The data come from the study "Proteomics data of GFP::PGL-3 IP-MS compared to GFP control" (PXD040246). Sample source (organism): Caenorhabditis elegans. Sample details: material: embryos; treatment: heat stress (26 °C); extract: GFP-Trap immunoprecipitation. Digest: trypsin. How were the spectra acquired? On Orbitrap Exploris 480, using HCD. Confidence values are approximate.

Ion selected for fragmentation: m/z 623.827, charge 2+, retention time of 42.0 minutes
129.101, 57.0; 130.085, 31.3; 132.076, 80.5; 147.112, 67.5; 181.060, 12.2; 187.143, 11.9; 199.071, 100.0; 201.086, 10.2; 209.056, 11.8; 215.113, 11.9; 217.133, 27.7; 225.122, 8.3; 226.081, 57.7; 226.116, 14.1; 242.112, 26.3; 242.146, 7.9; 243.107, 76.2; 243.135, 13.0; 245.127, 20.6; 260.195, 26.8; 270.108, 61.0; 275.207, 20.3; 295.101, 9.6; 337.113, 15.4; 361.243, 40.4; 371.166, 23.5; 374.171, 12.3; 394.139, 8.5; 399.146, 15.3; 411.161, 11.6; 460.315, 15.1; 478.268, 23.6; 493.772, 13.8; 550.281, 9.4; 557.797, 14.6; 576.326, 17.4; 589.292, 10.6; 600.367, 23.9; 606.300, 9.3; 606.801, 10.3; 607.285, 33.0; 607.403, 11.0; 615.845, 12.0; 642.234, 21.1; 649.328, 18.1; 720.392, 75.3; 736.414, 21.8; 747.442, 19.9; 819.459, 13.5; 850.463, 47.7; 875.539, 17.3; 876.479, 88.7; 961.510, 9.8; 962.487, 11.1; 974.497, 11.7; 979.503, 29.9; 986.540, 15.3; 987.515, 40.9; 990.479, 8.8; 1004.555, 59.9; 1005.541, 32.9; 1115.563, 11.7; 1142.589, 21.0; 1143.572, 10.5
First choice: NQQGVLESMLK
Confidence: almost certain
Also possible: -
Modifications: none
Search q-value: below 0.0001
Source protein: AP-3 complex subunit delta (apd-3, O16637)
Organism: Caenorhabditis elegans
Stretches of unproven order: N1-Q2, L6-E7, S8-M9
Peaks accounted for: y1-H2O at 129.101; y1-NH3 at 130.085; y1 at 147.112; a2 at 215.113; LE-H2O internal at 225.122; b2-NH3 at 226.081; b2 at 243.107; LE internal at 243.135; y2 at 260.195; b3 at 371.166; b4-NH3 at 411.161; y4 at 478.268; y9-H2O++ at 493.772; y10-H2O++ at 557.797; y5-H2O at 589.292; y6 at 720.392; y7 at 819.459; y8 at 876.479; y9-NH3 at 987.515; y10-NH3 at 1115.563